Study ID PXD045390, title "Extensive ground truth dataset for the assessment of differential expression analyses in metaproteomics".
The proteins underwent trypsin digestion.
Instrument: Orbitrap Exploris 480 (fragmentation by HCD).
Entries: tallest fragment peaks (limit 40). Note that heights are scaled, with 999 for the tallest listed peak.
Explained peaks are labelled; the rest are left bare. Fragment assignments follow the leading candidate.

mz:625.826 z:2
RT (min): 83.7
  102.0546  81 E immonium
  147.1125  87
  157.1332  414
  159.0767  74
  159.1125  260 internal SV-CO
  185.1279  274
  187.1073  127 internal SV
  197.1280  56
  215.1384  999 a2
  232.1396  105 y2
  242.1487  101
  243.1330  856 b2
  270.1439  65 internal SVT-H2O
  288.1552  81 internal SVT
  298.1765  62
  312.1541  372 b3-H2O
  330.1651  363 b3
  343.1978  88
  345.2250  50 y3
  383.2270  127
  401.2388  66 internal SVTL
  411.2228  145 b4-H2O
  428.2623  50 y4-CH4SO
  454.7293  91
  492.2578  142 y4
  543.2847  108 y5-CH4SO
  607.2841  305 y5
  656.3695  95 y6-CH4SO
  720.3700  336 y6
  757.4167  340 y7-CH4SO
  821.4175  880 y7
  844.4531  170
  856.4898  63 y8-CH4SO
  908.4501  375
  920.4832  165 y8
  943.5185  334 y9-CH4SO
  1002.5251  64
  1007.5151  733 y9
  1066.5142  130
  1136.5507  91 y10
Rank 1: LESVTLDM[Oxidation]LGR at M+1
Probability correct: 0.90
Mods: oxidation on M8
Elemental formula: C52H92N14O19S
Calculated monoisotopic mass: 1248.6384 Da
Share of listed intensity explained: 77%
Order taken from the database: G10-R11